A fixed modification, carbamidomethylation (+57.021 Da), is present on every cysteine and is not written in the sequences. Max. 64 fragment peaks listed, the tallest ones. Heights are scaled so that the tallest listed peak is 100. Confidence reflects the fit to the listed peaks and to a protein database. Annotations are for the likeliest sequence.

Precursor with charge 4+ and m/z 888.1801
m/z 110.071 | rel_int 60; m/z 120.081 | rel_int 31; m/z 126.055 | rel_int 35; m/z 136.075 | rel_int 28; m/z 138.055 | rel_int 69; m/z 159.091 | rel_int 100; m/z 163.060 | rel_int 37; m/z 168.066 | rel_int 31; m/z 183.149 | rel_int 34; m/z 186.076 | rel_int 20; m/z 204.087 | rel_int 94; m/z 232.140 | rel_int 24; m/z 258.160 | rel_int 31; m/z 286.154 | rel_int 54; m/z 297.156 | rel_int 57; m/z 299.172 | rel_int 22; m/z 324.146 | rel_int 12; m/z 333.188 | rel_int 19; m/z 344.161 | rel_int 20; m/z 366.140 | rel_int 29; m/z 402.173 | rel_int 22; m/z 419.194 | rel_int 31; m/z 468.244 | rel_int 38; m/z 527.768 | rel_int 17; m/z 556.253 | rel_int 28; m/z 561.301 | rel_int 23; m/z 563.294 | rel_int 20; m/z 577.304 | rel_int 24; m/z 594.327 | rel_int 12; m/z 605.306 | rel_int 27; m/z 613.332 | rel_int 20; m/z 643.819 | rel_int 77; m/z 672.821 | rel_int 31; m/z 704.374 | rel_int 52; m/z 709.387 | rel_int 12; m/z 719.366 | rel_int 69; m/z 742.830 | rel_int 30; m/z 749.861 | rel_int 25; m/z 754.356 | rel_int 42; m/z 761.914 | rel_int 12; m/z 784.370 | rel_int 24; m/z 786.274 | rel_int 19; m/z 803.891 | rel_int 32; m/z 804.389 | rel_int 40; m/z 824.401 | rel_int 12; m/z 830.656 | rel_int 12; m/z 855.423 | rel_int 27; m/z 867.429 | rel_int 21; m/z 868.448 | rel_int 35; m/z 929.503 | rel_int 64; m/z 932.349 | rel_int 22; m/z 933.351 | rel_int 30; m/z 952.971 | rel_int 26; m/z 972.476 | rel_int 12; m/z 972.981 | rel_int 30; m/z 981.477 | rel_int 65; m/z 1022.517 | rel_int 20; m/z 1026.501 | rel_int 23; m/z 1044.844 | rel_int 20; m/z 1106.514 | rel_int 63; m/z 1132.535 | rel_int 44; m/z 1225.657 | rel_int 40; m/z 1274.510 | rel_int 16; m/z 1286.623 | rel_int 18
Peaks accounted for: 419.194 y3, 556.253 y4, 981.477 y8, 1286.623 y11, 643.819 y11 2+, 749.861 y13 2+, 972.476 y17 2+, 468.244 b4, 605.306 b5, 704.374 b6, 1106.514 b9, 672.821 b11 2+, 754.356 b12 2+, 803.891 b13 2+, 952.971 b16 2+, 1026.501 b17 2+, 1132.535 b19 2+, 299.172 internal GLQ, 563.294 internal PNTLH, 110.071 imm H, 120.081 imm F, 136.075 imm Y, 159.091 imm W, 804.389 b13 2+ M+1
Match: (-17.03)-QKLDHVWTDTHYVGLQFPDPAHPNTLHWVD
How sure: 90%
Also possible: n/a
Mods: cyclisation to pyroglutamate on the N-terminus
Calculated monoisotopic mass: 3548.6902 Da
Precursor error: +0.3 ppm
Bonds covered: 13 of 29
Order not shown by the fragments: Q1-D4, W7-D9, T10-H11, G14-Q16, P18-D19, P20-H22, P23-L26, W28-D30

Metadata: The sample was prepared from Homo sapiens. Which fragmentation method? HCD.